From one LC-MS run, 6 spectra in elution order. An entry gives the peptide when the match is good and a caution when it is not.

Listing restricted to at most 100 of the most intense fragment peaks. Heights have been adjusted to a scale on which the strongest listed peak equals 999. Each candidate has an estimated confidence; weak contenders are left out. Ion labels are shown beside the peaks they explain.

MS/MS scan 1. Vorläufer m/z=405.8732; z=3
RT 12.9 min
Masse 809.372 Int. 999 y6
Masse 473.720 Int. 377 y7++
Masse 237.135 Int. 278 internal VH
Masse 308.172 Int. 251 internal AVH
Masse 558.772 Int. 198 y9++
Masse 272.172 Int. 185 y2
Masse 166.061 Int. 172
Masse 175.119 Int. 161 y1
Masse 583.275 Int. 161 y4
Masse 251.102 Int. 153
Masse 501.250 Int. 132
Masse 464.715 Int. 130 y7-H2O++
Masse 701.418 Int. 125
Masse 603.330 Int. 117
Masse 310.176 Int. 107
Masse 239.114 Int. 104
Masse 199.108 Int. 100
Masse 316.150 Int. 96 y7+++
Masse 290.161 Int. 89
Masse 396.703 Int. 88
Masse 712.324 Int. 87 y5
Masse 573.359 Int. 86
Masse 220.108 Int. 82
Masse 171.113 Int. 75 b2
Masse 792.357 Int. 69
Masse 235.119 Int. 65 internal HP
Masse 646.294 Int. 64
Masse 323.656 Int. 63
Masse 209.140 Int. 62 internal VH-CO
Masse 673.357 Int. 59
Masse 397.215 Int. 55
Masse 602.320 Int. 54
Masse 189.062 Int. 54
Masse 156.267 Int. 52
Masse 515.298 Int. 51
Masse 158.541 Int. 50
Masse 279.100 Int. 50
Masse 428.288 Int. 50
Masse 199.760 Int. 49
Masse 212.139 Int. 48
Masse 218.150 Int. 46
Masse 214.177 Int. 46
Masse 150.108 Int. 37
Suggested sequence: VAVHPEC[Propionamide]HPR
Chance of being right: 75%

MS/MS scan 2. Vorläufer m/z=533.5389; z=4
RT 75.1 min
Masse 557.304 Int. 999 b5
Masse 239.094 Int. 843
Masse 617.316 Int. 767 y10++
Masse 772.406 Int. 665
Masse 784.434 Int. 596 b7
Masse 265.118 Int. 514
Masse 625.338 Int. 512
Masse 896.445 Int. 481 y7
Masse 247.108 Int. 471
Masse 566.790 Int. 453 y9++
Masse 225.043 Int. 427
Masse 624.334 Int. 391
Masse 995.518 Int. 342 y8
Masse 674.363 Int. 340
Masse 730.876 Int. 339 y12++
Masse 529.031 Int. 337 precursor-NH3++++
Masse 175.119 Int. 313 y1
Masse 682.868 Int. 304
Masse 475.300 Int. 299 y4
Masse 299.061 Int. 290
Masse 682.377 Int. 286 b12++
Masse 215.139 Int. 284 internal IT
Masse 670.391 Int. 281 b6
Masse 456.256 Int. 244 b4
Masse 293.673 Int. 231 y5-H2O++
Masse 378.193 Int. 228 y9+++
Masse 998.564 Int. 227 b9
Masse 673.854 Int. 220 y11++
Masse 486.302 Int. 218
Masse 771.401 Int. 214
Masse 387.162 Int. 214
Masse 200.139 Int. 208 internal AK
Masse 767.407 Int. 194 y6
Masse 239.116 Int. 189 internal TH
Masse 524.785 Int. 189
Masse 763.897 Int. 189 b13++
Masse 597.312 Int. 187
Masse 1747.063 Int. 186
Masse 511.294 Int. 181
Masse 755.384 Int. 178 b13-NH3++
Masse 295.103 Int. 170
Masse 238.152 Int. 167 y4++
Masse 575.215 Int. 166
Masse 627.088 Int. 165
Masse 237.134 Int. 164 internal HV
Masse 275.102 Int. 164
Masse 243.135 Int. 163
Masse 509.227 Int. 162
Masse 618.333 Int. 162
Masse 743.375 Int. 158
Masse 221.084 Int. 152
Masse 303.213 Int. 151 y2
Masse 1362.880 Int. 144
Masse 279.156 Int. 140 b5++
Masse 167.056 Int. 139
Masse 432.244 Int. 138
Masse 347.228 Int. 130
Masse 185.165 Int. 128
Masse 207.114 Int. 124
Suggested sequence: ERGITINITHVEYETAKR isolated at M+1
Chance of being right: 99%

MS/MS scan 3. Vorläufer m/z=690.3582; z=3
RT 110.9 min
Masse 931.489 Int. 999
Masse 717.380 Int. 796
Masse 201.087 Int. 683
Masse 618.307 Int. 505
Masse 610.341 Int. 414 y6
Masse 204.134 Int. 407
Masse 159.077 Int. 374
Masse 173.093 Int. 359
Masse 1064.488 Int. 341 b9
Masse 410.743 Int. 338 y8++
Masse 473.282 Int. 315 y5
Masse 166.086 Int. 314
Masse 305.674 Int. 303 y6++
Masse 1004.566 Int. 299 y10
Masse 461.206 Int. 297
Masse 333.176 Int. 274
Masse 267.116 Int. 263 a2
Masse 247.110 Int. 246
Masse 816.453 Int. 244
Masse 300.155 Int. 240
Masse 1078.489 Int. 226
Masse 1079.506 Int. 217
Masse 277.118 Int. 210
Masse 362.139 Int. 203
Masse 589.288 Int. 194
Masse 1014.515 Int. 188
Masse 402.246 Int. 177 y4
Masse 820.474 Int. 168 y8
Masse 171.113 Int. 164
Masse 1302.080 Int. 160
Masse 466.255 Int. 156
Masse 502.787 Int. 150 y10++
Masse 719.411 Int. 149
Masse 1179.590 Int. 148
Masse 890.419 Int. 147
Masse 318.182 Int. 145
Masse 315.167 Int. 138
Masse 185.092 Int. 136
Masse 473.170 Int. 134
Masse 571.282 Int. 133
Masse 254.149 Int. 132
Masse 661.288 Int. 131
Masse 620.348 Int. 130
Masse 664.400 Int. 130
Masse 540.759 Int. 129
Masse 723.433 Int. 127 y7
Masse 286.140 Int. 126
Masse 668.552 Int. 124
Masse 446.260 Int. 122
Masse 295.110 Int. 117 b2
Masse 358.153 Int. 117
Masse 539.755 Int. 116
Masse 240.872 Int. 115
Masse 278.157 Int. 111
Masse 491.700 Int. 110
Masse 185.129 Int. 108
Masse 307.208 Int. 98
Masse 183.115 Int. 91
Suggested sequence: MYTLGHDFVPSPIHAGGLR isolated at M+1
Chance of being right: 90%

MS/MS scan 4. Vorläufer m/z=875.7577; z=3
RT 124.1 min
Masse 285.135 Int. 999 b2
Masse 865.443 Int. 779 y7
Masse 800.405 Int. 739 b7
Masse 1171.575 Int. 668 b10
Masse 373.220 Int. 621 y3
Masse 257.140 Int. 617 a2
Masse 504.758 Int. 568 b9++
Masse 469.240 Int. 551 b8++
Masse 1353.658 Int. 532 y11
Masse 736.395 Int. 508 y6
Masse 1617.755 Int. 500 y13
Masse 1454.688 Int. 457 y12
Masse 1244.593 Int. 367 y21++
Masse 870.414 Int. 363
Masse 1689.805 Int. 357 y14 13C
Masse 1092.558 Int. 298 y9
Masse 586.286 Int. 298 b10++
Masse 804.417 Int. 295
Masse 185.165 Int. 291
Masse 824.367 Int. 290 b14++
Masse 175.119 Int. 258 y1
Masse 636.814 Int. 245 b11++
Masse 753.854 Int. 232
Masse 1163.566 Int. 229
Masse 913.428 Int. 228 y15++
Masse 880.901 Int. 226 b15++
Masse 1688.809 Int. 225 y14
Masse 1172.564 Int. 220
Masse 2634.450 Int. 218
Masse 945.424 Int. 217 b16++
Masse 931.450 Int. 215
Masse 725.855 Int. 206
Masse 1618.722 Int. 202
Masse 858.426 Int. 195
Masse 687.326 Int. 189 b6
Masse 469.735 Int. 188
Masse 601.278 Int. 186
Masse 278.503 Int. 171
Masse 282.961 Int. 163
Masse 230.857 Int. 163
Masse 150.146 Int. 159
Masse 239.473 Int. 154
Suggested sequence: HFGPTFIHAYTSC[Propionamide]NIEYSIPTR
Chance of being right: 75%

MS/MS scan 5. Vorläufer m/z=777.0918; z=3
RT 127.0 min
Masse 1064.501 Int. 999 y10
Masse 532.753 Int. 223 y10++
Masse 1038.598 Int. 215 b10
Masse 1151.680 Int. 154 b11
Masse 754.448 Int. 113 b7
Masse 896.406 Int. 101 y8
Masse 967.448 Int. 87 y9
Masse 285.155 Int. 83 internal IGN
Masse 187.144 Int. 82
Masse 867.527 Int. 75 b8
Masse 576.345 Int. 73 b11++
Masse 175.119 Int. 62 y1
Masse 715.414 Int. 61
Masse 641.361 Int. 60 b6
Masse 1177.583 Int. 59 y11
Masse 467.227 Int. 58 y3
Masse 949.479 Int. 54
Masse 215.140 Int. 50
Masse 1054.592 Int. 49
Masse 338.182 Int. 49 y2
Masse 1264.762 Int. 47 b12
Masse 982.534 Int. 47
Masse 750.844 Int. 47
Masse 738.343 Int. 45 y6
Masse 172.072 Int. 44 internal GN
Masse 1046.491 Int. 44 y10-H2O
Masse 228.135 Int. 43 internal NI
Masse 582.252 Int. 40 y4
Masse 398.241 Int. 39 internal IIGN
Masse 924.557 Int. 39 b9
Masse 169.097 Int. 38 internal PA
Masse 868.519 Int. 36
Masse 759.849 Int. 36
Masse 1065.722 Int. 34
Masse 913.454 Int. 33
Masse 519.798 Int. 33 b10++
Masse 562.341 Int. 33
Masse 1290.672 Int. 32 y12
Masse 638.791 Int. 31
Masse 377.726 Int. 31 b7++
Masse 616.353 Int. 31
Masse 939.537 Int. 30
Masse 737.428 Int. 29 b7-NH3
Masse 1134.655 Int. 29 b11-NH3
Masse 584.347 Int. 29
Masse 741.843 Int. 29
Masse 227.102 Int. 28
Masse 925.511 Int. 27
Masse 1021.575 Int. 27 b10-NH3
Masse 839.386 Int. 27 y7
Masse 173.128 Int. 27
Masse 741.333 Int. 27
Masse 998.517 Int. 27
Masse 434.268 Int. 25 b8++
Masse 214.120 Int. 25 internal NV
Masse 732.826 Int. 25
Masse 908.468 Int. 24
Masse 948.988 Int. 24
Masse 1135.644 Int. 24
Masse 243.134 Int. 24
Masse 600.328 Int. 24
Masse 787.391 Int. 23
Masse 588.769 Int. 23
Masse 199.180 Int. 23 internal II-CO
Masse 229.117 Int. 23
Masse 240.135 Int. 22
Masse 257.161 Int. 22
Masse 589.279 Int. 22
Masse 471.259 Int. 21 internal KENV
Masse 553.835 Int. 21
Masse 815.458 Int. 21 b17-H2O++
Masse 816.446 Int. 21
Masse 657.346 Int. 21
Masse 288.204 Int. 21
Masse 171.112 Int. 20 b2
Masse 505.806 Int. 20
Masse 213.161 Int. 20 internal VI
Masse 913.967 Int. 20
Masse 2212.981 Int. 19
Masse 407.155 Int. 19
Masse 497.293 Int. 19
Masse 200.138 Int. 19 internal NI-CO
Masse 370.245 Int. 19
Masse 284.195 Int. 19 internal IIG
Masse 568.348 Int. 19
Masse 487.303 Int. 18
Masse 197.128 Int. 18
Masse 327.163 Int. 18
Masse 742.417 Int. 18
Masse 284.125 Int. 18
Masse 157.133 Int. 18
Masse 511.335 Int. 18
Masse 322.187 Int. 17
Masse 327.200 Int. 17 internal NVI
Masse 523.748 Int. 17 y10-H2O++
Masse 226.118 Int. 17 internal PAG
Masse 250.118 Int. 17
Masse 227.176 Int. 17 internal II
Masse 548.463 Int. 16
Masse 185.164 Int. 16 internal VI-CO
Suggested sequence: GLKENVIIGNIIPAGTGVDEYR isolated at M+1
Chance of being right: 99%

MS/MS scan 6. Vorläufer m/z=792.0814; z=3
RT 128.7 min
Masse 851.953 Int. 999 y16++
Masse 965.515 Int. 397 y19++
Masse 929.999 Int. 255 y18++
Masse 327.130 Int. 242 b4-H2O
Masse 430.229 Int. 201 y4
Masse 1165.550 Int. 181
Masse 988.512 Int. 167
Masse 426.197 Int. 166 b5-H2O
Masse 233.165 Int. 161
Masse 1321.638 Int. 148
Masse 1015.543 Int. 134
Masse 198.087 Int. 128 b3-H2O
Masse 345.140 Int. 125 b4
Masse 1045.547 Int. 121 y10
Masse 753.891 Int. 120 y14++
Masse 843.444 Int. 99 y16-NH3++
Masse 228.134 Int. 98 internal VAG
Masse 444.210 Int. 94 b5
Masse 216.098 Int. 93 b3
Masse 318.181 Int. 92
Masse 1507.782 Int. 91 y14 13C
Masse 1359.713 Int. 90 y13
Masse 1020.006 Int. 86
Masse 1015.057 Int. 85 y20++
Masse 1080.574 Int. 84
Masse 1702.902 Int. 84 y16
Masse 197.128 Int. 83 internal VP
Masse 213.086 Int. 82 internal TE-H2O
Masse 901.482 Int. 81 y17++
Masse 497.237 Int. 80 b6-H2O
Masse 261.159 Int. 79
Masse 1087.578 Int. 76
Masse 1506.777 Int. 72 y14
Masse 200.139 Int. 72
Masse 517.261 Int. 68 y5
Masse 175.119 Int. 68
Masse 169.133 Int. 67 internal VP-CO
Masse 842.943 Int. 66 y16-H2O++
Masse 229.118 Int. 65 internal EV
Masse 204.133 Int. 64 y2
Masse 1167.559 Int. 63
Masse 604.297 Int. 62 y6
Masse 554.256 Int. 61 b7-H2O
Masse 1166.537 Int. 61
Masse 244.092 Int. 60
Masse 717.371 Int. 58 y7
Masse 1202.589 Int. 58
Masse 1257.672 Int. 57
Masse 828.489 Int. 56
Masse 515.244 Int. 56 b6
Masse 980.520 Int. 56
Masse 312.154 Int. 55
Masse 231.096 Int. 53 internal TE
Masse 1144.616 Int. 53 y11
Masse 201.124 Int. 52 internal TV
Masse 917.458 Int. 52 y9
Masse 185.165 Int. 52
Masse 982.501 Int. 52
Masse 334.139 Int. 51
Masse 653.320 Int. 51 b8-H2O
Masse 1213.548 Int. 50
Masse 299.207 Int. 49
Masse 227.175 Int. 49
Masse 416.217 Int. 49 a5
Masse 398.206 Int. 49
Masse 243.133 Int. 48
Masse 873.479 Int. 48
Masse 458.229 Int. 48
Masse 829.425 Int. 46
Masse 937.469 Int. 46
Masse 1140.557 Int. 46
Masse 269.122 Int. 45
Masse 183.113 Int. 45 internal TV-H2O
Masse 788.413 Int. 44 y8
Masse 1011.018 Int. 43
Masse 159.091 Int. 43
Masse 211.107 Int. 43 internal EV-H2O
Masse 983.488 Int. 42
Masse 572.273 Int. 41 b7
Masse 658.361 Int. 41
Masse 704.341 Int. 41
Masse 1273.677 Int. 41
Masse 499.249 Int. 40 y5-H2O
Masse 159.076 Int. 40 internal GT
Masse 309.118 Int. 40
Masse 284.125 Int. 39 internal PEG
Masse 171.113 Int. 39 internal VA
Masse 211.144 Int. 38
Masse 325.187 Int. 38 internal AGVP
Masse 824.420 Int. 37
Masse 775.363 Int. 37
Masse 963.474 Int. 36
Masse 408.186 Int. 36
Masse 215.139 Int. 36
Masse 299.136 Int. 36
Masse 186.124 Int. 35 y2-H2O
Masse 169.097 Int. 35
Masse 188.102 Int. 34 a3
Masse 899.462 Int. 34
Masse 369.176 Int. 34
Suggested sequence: GGTEVAGVPVFNTVKEALSSPEGK isolated at M+1
Chance of being right: 99%

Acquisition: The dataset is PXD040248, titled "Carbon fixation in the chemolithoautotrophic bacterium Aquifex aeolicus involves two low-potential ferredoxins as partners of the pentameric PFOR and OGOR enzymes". Sample: Aquifex aeolicus. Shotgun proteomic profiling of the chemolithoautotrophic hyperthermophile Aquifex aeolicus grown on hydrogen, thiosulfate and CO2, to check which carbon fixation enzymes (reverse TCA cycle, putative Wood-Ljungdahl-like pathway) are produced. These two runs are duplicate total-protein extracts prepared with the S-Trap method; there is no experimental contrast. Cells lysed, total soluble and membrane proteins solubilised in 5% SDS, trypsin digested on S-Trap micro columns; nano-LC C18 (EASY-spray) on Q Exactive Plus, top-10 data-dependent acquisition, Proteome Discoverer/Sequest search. The sample: strain: VF5; material: cells; medium: SME mineral medium with H2/CO2 and thiosulfate; time: late exponential phase; extract: soluble fraction. Digestion: trypsin. Fragmentation technique: HCD.